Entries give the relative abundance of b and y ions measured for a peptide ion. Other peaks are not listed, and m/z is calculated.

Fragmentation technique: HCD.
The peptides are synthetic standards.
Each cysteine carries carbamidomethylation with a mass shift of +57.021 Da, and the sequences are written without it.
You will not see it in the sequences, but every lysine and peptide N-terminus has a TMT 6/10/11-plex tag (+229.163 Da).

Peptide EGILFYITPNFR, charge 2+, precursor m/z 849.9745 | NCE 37
{175.1190, 0.440} [y1], {322.1874, 0.130} [y2], {359.2128, 0.540} [b1], {416.2343, 0.720} [b2], {436.2303, 0.030} [y3], {529.3184, 1.000} [b3]
{533.2831, 0.420} [y4], {634.3307, 0.220} [y5], {642.4024, 0.860} [b4], {747.4148, 0.200} [y6], {789.4708, 0.940} [b5], {910.4781, 0.340} [y7]
{952.5341, 0.690} [b6], {1057.5465, 0.450} [y8], {1065.6182, 0.310} [b7], {1166.6659, 0.200} [b8], {1170.6306, 0.410} [y9], {1283.7147, 0.080} [y10]
{1340.7361, 0.400} [y11], {1377.7616, 0.020} [b10]

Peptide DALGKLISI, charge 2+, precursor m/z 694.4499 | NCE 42
{132.1019, 0.020} [y1], {219.1339, 0.070} [y2], {345.1971, 0.920} [b1], {416.2343, 0.700} [b2], {472.3025, 0.950} [b5(2+)], {528.8445, 1.000} [b6(2+)]
{529.3184, 0.580} [b3], {585.3865, 0.440} [b7(2+)], {586.3398, 0.240} [b4], {628.9026, 0.170} [b8(2+)], {802.5599, 0.050} [y5], {859.5814, 0.180} [y6]
{943.5977, 0.040} [b5], {972.6655, 0.060} [y7], {1043.7026, 0.110} [y8], {1056.6818, 0.020} [b6]

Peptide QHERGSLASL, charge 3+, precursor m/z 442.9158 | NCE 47
{110.0706, 0.410} [imm(H)], {132.1019, 1.000} [y1], {219.1339, 0.370} [y2], {248.1475, 0.160} [b2(2+)], {312.6688, 0.130} [b3(2+)], {358.2288, 0.490} [b1]
{390.7193, 0.240} [b4(2+)], {419.2301, 0.140} [b5(2+)], {462.7461, 0.450} [b6(2+)], {490.2871, 0.060} [y5], {495.2877, 0.400} [b2], {519.2881, 0.120} [b7(2+)]
{624.3303, 0.230} [b3], {780.4314, 0.040} [b4], {924.4849, 0.090} [b6]

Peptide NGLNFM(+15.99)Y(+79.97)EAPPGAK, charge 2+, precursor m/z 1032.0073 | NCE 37
{344.2131, 0.150} [b1], {376.2757, 0.330} [y1], {401.2346, 0.180} [b2], {447.3128, 0.070} [y2], {504.3343, 0.110} [y3], {514.3187, 0.200} [b3]
{601.3871, 0.310} [y4], {628.3616, 0.260} [b4], {698.4398, 1.000} [y5], {769.4769, 0.150} [y6], {775.4300, 0.150} [b5], {898.5195, 0.050} [y7]
{922.4654, 0.040} [b6], {1141.5492, 0.020} [y8], {1294.5376, 0.030} [b8], {1365.5748, 0.030} [b9]

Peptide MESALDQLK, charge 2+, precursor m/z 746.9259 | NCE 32
{361.2107, 0.269} [b1], {376.2757, 0.500} [y1], {489.3598, 0.231} [y2], {490.2533, 0.423} [b2], {577.2853, 0.231} [b3], {617.4184, 0.769} [y3]
{648.3224, 0.308} [b4], {732.4453, 0.269} [y4], {761.4065, 0.231} [b5], {845.5294, 0.192} [y5], {876.4334, 1.000} [b6], {916.5665, 0.154} [y6]
{1003.5985, 0.269} [y7], {1004.4920, 0.308} [b7], {1117.5760, 0.231} [b8], {1132.6411, 0.231} [y8]

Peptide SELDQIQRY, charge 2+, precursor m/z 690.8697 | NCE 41
{182.0812, 0.050} [y1], {317.2022, 0.130} [b1], {338.1823, 0.060} [y2], {446.2448, 0.370} [b2], {466.2408, 0.060} [y3], {559.3289, 0.240} [b3]
{579.3250, 0.040} [y4], {600.3327, 0.020} [b8(2+)], {674.3558, 1.000} [b4], {707.3835, 0.410} [y5], {802.4144, 0.540} [b5], {822.4105, 0.040} [y6]
{915.4985, 0.080} [b6], {935.4945, 0.070} [y7], {1043.5570, 0.060} [b7], {1064.5371, 0.060} [y8]

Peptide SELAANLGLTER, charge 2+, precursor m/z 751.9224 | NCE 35
{175.1190, 1.000} [y1], {317.2022, 0.428} [b1], {446.2448, 0.857} [b2], {559.3289, 0.571} [b3], {575.3148, 0.143} [y5], {630.3660, 0.571} [b4]
{701.4031, 0.428} [b5], {802.4418, 0.143} [y7], {815.4460, 0.571} [b6], {873.4789, 0.286} [y8], {928.5301, 0.286} [b7], {944.5160, 0.428} [y9]
{985.5516, 0.428} [b8], {1057.6000, 0.428} [y10], {1098.6356, 0.143} [b9], {1186.6426, 0.143} [y11], {1328.7260, 0.143} [b11]

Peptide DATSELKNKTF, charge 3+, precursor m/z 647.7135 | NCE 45
{166.0863, 0.050} [y1], {345.1971, 1.000} [b1], {416.2343, 0.420} [b2], {517.2819, 0.230} [b3], {602.3529, 0.130} [b7(2+)], {604.3140, 0.250} [b4]
{604.8920, 0.100} [y6(2+)], {624.3918, 0.170} [y3], {659.3744, 0.090} [b8(2+)], {712.9293, 0.050} [y8(2+)], {733.3566, 0.570} [b5], {738.4348, 0.210} [y4]
{846.4406, 0.210} [b6]

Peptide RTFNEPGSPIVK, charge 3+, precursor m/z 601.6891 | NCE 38
{193.6393, 0.030} [b1(2+)], {244.1631, 0.020} [b2(2+)], {343.2441, 0.250} [y4(2+)], {374.7188, 0.150} [b4(2+)], {376.2757, 0.750} [y1], {386.2713, 0.030} [b1]
{439.2401, 0.520} [b5(2+)], {463.7972, 0.050} [y7(2+)], {475.3441, 1.000} [y2], {487.7665, 0.210} [b6(2+)], {516.2772, 0.310} [b7(2+)], {528.3185, 0.060} [y8(2+)]
{559.7932, 0.390} [b8(2+)], {588.4282, 0.340} [y3], {608.3196, 0.080} [b9(2+)], {634.3874, 0.030} [b3], {664.8616, 0.100} [b10(2+)], {685.4810, 0.720} [y4]
{714.3959, 0.050} [b11(2+)], {748.4304, 0.070} [b4], {772.5130, 0.080} [y5], {829.5345, 0.120} [y6], {877.4730, 0.180} [b5], {926.5872, 0.150} [y7]
{1031.5471, 0.090} [b7], {1118.5792, 0.120} [b8], {1328.7161, 0.020} [b10]